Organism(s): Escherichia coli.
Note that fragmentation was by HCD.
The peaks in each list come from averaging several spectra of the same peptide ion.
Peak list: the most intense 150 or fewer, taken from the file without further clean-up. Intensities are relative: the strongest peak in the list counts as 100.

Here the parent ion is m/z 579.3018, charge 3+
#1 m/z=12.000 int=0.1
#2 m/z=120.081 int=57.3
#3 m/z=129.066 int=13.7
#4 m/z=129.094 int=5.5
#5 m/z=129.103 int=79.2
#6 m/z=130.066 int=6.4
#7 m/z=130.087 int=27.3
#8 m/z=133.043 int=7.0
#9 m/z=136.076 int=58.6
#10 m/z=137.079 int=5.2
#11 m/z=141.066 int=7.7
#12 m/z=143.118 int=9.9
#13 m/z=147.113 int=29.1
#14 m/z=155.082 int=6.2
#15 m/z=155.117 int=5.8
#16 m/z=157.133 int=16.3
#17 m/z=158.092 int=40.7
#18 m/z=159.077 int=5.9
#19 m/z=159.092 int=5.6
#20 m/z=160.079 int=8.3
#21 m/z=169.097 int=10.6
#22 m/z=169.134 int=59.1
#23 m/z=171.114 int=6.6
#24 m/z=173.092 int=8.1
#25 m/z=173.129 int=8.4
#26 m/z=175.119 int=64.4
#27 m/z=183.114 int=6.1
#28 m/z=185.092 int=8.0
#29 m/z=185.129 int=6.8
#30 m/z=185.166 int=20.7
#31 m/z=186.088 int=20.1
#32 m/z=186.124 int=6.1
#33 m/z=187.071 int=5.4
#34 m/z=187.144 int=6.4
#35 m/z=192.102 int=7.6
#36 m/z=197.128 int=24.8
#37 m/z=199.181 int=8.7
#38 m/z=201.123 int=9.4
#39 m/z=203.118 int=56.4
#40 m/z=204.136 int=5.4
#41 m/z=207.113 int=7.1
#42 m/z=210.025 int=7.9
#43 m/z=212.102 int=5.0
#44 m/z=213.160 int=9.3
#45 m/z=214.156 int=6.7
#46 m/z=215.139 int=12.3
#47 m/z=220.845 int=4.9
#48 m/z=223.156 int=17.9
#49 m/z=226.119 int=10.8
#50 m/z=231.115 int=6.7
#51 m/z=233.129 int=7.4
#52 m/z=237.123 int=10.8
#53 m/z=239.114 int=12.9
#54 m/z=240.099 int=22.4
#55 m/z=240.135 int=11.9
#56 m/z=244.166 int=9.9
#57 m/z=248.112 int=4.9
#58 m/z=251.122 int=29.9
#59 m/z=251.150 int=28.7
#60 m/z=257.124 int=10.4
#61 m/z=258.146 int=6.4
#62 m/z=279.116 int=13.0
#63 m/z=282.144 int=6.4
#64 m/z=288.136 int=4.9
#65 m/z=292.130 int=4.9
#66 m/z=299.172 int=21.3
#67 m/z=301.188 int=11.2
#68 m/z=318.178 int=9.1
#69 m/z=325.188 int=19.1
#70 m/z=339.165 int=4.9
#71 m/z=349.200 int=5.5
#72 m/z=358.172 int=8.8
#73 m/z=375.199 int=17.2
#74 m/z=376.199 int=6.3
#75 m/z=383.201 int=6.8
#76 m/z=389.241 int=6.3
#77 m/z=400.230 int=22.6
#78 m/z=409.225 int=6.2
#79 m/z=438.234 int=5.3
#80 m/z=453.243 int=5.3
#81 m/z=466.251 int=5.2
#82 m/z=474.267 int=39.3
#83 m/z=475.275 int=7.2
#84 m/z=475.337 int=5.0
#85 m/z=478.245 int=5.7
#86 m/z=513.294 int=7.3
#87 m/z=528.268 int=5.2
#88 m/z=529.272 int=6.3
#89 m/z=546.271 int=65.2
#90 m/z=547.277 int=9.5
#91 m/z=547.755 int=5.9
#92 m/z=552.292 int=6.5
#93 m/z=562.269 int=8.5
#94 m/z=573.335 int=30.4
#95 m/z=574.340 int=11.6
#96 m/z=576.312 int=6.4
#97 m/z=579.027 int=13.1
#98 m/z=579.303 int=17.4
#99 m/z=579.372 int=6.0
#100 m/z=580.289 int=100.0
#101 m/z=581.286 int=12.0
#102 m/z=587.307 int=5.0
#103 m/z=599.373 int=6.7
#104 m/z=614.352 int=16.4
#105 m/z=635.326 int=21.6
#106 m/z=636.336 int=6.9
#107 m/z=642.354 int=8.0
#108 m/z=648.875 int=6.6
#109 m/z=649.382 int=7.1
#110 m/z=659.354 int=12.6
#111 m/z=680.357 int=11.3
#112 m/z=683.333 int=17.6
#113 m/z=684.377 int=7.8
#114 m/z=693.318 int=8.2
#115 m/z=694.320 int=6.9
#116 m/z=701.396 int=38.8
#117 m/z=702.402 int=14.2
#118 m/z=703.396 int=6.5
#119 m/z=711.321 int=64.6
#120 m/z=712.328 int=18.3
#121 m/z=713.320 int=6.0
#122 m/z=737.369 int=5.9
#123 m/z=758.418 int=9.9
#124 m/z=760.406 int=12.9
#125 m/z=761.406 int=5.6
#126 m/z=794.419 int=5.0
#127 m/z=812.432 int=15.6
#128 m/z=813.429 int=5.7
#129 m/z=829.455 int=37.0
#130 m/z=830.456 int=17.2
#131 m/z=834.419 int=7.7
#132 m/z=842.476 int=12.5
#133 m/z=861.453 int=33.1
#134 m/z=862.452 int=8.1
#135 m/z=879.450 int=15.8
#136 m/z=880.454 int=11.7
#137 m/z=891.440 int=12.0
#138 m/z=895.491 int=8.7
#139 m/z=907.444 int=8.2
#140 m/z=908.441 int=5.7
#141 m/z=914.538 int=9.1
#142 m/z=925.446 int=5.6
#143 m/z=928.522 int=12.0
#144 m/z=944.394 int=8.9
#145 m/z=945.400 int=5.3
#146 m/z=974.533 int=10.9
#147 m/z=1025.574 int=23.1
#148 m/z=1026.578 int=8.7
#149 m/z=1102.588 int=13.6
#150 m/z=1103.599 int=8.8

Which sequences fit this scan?
HLSAGGGMPVQQVVAER
Conf.: secure, 99%
Could also be: none

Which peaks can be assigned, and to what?
y1-NH3+ = 158.092, y1+ = 175.119, internal-AGG = 186.088, a2+ = 223.156, b2+ = 251.150, internal-PVQ = 325.188, y3-NH3+ = 358.172, y3+ = 375.199, y3+ 13C = 376.199, b4+ = 409.225, internal-PVQQ = 453.243, y4+ = 474.267, y4+ 13C = 475.275, y9++ = 513.294, b7-H2O+ = 562.269, y5+ = 573.335, y5+ 13C = 574.340, precursor+++ = 579.303, a8+ = 683.333, b8-H2O+ = 693.318, b8-H2O+ 13C = 694.320, y6+ = 701.396, y6+ 13C = 702.402, y6+ 13C2 = 703.396, b8+ = 711.321, b8+ 13C = 712.328, b8+ 13C2 = 713.320, y7-NH3+ = 812.432, y7-NH3+ 13C = 813.429, y7+ = 829.455, y7+ 13C = 830.456, a10+ = 879.450, a10+ 13C = 880.454, b10+ = 907.444, b10+ 13C = 908.441, y8+ = 928.522, y9+ = 1025.574, y9+ 13C = 1026.578